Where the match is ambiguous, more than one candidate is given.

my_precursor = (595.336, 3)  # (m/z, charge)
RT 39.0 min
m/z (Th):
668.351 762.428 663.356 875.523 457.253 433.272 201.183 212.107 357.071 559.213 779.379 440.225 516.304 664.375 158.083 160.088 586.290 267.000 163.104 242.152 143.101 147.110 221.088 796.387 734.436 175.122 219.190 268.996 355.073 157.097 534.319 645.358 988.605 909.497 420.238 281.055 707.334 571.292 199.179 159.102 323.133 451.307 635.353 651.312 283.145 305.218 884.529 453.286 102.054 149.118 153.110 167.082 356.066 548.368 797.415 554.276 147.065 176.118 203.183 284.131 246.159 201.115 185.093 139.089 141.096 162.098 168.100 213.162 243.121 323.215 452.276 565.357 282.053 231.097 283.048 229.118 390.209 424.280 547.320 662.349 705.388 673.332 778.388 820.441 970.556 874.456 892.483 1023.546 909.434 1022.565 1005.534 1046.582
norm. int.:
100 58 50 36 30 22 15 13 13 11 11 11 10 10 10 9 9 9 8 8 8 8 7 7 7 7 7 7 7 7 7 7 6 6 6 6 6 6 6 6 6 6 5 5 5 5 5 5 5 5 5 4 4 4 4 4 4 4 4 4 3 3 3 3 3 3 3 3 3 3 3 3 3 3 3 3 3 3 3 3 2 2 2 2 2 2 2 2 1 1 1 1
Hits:
1. (itraq8)-QTEVLLQPNPNAR	confident, 99%
Modified residues: an iTRAQ 8-plex tag on the N-terminus | Calculated mass: 1782.9895 Da | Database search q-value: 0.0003 | Source protein: Endophilin-B1 (SH3GLB1, Q9Y371) | Residues: 62-74 | Organism: Homo sapiens | Neutral mass: 1782.986 Da | Residues the ladder does not order: P10-N11
Fragment assignments: 175.122 y1; 246.159 y2; 457.253 y4; 571.292 y5; 668.351 y6; 909.497 y8; 1022.565 y9; 433.272 b1; 534.319 b2; 663.356 b3; 762.428 b4; 875.523 b5; 988.605 b6; 440.225 y4-17; 554.276 y5-17; 651.312 y6-17; 779.379 y7-17; 1005.534 y9-17; 516.304 b2-18; 645.358 b3-18; 734.436 a4; 213.162 int(VL); 229.118 int(EV); 231.097 int(TE); 242.152 int(LQ); 102.054 imm(E)

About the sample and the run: The specimen is from Homo sapiens. Experimental condition: strain: Calu-3; material: cells. Cleavage enzyme: trypsin. These spectra were measured on TripleTOF 5600.